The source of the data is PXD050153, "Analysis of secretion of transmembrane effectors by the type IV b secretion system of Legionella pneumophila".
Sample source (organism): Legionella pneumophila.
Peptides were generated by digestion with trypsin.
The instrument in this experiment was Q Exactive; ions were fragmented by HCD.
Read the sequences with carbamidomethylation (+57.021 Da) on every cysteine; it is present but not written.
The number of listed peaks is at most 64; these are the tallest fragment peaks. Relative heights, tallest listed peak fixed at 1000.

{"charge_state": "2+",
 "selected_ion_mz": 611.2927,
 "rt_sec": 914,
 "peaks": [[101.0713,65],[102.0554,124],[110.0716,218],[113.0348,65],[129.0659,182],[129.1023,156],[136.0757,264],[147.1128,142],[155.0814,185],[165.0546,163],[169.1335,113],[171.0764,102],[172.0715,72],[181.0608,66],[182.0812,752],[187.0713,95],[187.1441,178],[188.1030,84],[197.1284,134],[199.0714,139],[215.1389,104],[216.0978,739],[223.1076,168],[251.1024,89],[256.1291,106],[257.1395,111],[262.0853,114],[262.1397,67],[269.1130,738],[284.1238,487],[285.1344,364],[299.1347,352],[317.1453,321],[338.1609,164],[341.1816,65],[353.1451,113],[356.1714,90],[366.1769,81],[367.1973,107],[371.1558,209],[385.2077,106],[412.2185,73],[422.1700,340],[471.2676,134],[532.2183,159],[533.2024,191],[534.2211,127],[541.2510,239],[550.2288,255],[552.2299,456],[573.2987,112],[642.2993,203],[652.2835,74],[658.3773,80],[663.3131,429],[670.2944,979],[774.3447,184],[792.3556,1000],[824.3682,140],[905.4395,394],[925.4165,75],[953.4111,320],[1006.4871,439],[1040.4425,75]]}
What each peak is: 101.0713: imm(Q); 102.0554: imm(E); 129.1023: y1-H2O; 147.1128: y1; 188.1030: a2; 199.0714: b2-NH3; 216.0978: b2; 262.1397: y2; 299.1347: b3-H2O; 317.1453: b3; 412.2185: b4-H2O; 422.1700: y3; 532.2183: y4-H2O; 533.2024: y4-NH3; 550.2288: y4; 663.3131: y5; 774.3447: y6-H2O; 792.3556: y6; 905.4395: y7; 1006.4871: y8
Rank 1: TNTIEIQCDK
Reliability: confident, 99%
Calculated monoisotopic mass: 1220.5707 Da | Precursor mass error: +0.1 ppm